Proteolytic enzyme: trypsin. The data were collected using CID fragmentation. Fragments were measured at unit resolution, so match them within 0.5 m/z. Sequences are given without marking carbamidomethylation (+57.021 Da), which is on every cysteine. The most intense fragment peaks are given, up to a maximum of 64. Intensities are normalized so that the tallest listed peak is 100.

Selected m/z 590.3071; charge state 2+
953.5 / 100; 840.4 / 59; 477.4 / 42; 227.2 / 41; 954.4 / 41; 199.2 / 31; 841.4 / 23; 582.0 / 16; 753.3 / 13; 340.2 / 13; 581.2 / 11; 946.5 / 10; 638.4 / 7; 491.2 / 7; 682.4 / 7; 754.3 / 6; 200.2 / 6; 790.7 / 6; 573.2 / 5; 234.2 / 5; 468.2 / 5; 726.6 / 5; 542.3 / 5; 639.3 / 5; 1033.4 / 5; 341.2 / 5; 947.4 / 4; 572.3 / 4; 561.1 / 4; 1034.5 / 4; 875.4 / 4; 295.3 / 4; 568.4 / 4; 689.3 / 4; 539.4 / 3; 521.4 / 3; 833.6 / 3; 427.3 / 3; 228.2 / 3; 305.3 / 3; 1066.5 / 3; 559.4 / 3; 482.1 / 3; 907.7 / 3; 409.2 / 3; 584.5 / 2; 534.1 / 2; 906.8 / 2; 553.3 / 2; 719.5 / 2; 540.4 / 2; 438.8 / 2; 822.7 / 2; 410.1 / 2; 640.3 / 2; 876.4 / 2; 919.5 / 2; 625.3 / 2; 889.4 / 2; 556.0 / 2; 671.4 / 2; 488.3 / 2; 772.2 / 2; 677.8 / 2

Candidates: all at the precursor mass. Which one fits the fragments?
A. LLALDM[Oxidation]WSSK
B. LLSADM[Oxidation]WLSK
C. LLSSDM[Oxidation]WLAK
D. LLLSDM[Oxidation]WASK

The answer is LLLSDM[Oxidation]WASK, option D.

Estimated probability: 99%
Assigned peaks: y2 = 234.2 | y3 = 305.3 | y4 = 491.2 | y5 = 638.4 | y6 = 753.3 | y7 = 840.4 | y8 = 953.5 | y8^2+ = 477.4 | y9 = 1066.5 | b2 = 227.2 | b3 = 340.2 | b4 = 427.3 | b5 = 542.3 | b6 = 689.3 | b7 = 875.4 | b8 = 946.5 | b9 = 1033.4 | b4-H2O = 409.2 | b6-H2O = 671.4 | a2 = 199.2 | prec-H2O^2+ = 581.2 | y6 M+1 = 754.3 | y7 M+1 = 841.4 | b7 M+1 = 876.4 | b8 M+1 = 947.4 | y8 M+1 = 954.4